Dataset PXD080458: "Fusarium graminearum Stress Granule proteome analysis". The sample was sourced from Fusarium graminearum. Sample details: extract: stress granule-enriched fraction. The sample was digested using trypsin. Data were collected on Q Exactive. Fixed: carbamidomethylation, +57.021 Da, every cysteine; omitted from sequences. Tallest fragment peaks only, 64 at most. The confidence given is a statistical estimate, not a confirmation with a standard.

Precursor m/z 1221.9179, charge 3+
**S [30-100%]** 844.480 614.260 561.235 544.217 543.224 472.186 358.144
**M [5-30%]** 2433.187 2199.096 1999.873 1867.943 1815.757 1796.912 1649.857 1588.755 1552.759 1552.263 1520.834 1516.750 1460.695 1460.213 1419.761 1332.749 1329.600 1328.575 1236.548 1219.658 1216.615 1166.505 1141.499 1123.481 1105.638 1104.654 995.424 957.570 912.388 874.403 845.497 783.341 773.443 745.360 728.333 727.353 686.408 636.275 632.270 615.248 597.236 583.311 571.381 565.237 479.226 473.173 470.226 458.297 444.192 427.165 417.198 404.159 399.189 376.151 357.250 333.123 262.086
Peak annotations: {"357.25": "y3 +IPK", "458.30": "y4 +T", "571.38": "y5 +I", "686.41": "y6 +D", "773.44": "y7 +S", "844.48": "y8 +A", "957.57": "y9 +I", "1219.66": "y11 +DF", "1332.75": "y12 +L", "1419.76": "y13 +S", "1520.83": "y14 +T", "1649.86": "y15 +E", "1796.91": "y16 +F", "1867.94": "y17 +A", "1216.62": "y22^2", "1460.21": "y26^2", "1516.75": "y27^2 +L", "1552.26": "y28^2 +A", "376.15": "b3 +EVM[Oxidation]", "561.24": "b5 +NA", "632.27": "b6 +A", "745.36": "b7 +L", "874.40": "b8 +E", "1329.60": "b12", "1166.51": "b21^2", "358.14": "b3-H2O", "472.19": "b4-H2O", "473.17": "b4-NH3", "543.22": "b5-H2O", "544.22": "b5-NH3", "614.26": "b6-H2O", "615.25": "b6-NH3", "727.35": "b7-H2O", "728.33": "b7-NH3", "262.09": "int(M[Oxidation]N)", "333.12": "int(M[Oxidation]NA)", "404.16": "int(M[Oxidation]NAA)", "417.20": "int(TSLD)", "565.24": "int(PHSQD)", "636.28": "int(PHSQDA)", "1552.76": "y28^2 M+1"}
Ranked matches:
1. EVM[Oxidation]NAALEETQPHSQDAFETSLDFIASDITIPK	very strong
Molecular formula: C159H247N39O58S; Matched intensity: 77%; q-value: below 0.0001; Neutral mass: 3662.732 Da